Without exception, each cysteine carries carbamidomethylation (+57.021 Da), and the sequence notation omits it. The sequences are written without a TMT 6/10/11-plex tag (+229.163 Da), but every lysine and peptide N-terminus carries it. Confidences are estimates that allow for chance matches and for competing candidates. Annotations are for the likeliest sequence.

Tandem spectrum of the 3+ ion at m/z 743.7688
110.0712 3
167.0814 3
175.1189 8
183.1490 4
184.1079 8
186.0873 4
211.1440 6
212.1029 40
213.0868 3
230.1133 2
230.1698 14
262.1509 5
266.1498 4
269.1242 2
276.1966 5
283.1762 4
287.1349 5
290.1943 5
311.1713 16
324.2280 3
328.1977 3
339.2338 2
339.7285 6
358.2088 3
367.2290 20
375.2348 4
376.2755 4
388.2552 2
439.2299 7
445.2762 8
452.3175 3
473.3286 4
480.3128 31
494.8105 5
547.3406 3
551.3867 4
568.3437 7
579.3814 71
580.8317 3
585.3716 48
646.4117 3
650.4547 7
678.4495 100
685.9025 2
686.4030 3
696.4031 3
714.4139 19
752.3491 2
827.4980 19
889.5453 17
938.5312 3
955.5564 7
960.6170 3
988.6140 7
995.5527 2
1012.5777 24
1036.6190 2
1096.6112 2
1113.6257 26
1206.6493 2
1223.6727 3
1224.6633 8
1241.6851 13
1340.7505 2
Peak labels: 175.1189: y1 +R, 262.1509: y2 +S, 375.2348: y3 +L, 585.3716: y5 +PL, 714.4139: y6 +E, 827.4980: y7 +L, 955.5564: y8 +Q, 1012.5777: y9 +G, 1113.6257: y10 +T, 1241.6851: y11 +Q, 1340.7505: y12 +V, 367.2290: b1 +H, 480.3128: b2 +L, 579.3814: b3 +V, 290.1943: b3^2+, 678.4495: b4 +V, 339.7285: b4^2+, 388.2552: b5^2+ +P, 889.5453: b6 +N, 445.2762: b6^2+, 988.6140: b7 +V, 494.8105: b7^2+, 358.2088: y3-NH3, 568.3437: y5-NH3, 696.4031: y6-H2O, 938.5312: y8-NH3, 995.5527: y9-NH3, 1223.6727: y11-H2O, 1224.6633: y11-NH3, 339.2338: a1, 452.3175: a2, 551.3867: a3, 650.4547: a4, 960.6170: a7, 183.1490: internal PL-CO, 184.1079: internal PN-CO, 186.0873: internal GQ, 211.1440: internal PL, 212.1029: internal PN, 230.1133: internal QT, 269.1242: internal QTG-H2O, 287.1349: internal QTG, 311.1713: internal VPN, 324.2280: internal PLL, 439.2299: internal PNVQ, 110.0712: imm(H), 230.1698: whole tag
Possible identities:
1. HLVVPNVQTGQLEPLLSR (0.99)
Mods: only the fixed ones
Calculated mass: 2228.2844 Da
Precursor error: +0.1 ppm
Bonds covered: 16 of 17
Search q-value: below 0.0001
Source protein: Proline dehydrogenase 1, mitochondrial (Prodh, Q9WU79)
Organism: Mus musculus
Residues whose order the peaks leave open: P14-L15

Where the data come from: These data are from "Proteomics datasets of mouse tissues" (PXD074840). The sample under study is from Mus musculus. Peptides were produced with trypsin as the protease. MS/MS on Orbitrap Exploris 240, fragmentation by HCD.